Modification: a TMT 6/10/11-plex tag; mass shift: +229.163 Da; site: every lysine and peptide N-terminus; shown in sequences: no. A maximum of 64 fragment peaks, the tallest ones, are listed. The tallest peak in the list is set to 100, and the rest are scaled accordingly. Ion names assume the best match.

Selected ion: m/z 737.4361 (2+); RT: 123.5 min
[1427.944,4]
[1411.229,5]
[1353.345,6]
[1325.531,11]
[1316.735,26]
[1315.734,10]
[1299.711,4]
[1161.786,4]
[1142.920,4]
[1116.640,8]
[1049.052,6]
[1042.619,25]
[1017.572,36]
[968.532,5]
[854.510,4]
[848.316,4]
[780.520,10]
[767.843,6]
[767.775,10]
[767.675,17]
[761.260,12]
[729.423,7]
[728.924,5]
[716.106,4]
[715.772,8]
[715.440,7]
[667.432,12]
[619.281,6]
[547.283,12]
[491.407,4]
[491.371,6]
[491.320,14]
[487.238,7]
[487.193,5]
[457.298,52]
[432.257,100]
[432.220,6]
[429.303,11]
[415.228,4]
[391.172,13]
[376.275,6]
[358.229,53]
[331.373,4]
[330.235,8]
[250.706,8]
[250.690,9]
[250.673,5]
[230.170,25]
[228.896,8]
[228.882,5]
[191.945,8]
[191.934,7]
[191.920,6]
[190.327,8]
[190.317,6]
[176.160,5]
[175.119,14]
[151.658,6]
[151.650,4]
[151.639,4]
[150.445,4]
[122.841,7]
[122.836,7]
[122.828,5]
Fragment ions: 175.119 = y1; 432.257 = y4; 547.283 = y5; 1017.572 = y9; 1116.640 = y10; 358.229 = b1; 457.298 = b2; 667.432 = b4; 780.520 = b5; 1042.619 = b7; 415.228 = y4-NH3; 330.235 = a1; 429.303 = a2; 728.924 = prec-NH3 2+; 230.170 = tag ion; 729.423 = prec-NH3 2+ iso1
Ranked matches:
1. QVPIIFDSGIR, 0.99
PTMs: only the fixed ones
Error: +1.5 ppm
Matched intensity: 53%
Bonds covered: 7 of 10
Precursor neutral mass: 1472.858 Da
Order not fixed by the main ion series: P3-I4, S8-I10

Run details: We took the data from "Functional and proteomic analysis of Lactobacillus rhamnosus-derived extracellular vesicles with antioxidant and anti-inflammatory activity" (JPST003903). Derived from Lacticaseibacillus rhamnosus. Cleaved with trypsin. Dissociation method: HCD.